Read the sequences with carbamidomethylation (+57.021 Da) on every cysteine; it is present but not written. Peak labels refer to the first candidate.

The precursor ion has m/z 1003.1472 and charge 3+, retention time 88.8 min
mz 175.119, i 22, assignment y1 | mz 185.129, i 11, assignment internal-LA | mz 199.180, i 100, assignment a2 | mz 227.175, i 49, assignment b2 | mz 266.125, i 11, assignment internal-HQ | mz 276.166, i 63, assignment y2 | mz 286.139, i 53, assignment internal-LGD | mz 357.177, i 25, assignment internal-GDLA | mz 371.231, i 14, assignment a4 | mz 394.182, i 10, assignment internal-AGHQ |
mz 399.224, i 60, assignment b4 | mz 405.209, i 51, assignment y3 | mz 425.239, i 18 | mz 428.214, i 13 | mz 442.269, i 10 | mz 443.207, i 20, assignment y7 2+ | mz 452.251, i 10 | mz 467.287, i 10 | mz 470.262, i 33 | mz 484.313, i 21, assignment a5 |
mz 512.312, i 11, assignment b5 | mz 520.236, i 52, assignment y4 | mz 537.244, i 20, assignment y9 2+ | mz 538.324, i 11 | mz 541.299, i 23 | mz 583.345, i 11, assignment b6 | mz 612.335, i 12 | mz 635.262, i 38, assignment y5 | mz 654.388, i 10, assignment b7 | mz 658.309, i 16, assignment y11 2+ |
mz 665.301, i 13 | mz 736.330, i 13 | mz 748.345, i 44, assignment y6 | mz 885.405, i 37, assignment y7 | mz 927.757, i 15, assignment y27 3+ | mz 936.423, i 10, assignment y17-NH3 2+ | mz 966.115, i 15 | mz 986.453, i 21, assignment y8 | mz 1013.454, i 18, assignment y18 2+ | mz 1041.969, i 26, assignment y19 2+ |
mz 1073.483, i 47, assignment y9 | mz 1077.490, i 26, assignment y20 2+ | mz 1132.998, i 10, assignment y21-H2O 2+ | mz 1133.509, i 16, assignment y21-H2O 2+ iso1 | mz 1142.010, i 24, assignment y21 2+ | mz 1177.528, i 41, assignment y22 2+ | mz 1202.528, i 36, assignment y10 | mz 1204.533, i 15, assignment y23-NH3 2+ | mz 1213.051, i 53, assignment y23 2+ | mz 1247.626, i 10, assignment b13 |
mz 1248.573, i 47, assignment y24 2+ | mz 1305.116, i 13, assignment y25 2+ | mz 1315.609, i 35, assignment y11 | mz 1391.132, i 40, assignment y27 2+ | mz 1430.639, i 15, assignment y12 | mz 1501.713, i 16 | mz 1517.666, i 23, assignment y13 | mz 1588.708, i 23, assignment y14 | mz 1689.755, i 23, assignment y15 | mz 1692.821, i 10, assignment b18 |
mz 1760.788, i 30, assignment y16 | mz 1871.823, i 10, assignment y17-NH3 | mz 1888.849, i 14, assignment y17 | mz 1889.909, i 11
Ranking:
1. LLGDLAAAEAGHQATASDLESTHLDDETR - 99%
PTMs: none
Matched intensity: 87%
Bonds covered: 26 of 28
From protein: Rubrerythrin diiron-binding domain-containing protein (SPO3842, Q5LLS9)
Protein's organism: Ruegeria pomeroyi
Observed mass: 3006.420 Da

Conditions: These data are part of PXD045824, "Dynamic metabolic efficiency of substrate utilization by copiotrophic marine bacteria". Species in the dataset: Alteromonas macleodii and Ruegeria pomeroyi DSS-3. Conditions of this sample: strain: DSS-3; material: cells; medium: glucose + acetate. The proteins had been digested by trypsin. The instrument used was Orbitrap Fusion.